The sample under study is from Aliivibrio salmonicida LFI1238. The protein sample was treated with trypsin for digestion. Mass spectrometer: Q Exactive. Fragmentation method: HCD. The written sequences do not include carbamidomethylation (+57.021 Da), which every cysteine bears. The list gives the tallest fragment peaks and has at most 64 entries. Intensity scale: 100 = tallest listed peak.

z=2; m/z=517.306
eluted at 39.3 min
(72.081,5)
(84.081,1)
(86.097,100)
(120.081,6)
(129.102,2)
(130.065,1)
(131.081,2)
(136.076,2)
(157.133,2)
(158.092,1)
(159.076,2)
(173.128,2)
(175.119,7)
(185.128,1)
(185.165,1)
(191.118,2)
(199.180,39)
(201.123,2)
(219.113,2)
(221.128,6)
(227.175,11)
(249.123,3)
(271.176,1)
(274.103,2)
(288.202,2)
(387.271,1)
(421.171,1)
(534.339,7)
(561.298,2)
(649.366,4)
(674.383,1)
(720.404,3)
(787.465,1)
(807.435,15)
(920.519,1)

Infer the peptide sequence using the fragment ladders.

Taking the precursor at m/z 517.306 with its charge of 2+, we get a neutral mass of 1032.597 Da.

y ions read from the C-terminal end; the starting point is water plus a proton (19.018):
y1 175.119: +156.101 = R
y2 288.202: +113.083 = L/I
y3 387.271: +99.069 = V
y4 534.339: +147.068 = F
y5 649.366: +115.027 = D
y6 720.404: +71.038 = A
y7 807.435: +87.031 = S
y8 920.519: +113.084 = L/I
Delta (MH+ - last y): 113.09 = L/I

The matched peptide reads ILSADFVLR and has a calculated mass of 1032.597 Da. The masses do not tell L from I, so that choice is not read from the ladders.

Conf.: confident, 99%
Annotated peaks:
86.097 Imm-L/I
199.180 a2
807.435 y7
227.175 b2
175.119 y1
534.339 y4
120.081 Imm-F
72.081 Imm-V
649.366 y5
720.404 y6
201.123 internal LS
274.103 internal SAD
131.081 internal SA-CO
288.202 y2
173.128 internal LS-CO
159.076 internal SA
920.519 y8
421.171 internal SADF
158.092 y1-NH3
387.271 y3
271.176 y2-NH3